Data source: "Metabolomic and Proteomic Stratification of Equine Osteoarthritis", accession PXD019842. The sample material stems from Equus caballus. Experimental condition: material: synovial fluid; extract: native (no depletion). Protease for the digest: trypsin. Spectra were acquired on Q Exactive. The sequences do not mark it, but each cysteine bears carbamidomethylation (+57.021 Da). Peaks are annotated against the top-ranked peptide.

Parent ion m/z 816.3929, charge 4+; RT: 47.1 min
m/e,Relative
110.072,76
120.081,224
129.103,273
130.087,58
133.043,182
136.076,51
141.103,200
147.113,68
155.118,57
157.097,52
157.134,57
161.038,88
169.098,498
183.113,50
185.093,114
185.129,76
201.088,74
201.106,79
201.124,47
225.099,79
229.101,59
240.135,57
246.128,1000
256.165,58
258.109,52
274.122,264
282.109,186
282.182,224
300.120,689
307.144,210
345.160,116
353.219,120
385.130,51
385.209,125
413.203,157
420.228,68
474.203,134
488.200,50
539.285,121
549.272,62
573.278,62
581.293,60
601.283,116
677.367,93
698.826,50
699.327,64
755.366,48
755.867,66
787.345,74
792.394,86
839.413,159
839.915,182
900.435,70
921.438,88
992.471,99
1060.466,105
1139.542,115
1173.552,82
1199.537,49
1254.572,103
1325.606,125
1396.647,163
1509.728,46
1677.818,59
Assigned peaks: no assignments
Top candidate: unidentified
Precursor neutral mass: 3261.542 Da